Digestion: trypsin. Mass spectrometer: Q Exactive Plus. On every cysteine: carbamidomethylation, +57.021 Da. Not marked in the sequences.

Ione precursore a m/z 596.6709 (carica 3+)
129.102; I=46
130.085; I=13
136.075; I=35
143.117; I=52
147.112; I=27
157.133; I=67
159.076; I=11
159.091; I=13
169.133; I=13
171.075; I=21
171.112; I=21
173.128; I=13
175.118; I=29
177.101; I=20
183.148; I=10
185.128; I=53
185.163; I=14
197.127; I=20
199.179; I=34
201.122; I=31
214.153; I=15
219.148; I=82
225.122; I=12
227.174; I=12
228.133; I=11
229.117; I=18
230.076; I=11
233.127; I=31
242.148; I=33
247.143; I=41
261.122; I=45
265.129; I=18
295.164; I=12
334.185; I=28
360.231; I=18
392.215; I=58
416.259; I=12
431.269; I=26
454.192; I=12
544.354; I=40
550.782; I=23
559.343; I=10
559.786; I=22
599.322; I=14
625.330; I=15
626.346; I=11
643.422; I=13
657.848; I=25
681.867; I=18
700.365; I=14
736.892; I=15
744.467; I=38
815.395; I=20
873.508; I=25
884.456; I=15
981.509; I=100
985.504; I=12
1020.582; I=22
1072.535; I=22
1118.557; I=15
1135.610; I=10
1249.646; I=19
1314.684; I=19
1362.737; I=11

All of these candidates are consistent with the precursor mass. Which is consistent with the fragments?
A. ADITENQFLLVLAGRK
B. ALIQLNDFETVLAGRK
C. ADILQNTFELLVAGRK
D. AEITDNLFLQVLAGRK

Candidate B, ALIQLNDFETVLAGRK.

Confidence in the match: 99%
Assigned peaks:
147.112	y1
360.231	y3
431.269	y4
544.354	y5
643.422	y6
744.467	y7
873.508	y8
1020.582	y9
1135.610	y10
1249.646	y11
625.330	y11²⁺
1362.737	y12
681.867	y12²⁺
185.128	b2
129.102	y1-H2O
130.085	y1-NH3
559.786	y10-NH3²⁺
736.892	y13-H2O²⁺
157.133	a2
242.148	internal-LAG